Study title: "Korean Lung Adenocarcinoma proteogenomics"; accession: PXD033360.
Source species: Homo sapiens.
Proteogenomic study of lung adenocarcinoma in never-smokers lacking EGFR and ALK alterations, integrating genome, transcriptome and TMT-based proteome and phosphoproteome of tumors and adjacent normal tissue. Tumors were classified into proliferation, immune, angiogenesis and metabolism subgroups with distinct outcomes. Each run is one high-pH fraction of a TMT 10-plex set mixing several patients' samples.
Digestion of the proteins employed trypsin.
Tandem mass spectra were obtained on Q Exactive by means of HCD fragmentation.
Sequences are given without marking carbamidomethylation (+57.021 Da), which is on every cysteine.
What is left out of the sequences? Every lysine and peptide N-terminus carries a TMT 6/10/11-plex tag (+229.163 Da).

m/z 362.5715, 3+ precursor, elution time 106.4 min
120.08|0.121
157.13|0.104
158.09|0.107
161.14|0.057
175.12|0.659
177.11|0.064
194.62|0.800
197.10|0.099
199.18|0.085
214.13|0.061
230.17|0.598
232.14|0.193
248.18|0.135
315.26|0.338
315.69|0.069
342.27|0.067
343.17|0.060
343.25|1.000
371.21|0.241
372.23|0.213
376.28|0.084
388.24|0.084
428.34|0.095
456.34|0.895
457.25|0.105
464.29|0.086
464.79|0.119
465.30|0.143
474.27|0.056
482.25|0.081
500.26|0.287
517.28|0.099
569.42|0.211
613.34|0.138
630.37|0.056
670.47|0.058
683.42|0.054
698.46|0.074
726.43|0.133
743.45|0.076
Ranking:
- ILLEGRR (high, 99%)
Modifications: only the fixed ones | Molecular formula: C45[13C]4H89N14[15N]O12 | Precursor mass error: +0.6 ppm | Explained intensity: 79% | Precursor neutral mass: 1084.693 Da
Fragment annotation: {"343.25": "b1", "456.34": "b2", "194.62": "y3(2+)", "175.12": "y1", "230.17": "whole tag", "315.26": "a1", "500.26": "y4-NH3", "371.21": "y3-NH3", "372.23": "y6(2+)", "569.42": "b3", "613.34": "y5-NH3", "726.43": "y6-NH3", "158.09": "y1-NH3", "517.28": "y4", "428.34": "a2", "388.24": "y3", "743.45": "y6", "698.46": "b4", "315.69": "y5(2+)", "214.13": "int(GR)", "343.17": "int(EGR)", "670.47": "a4", "630.37": "y5"}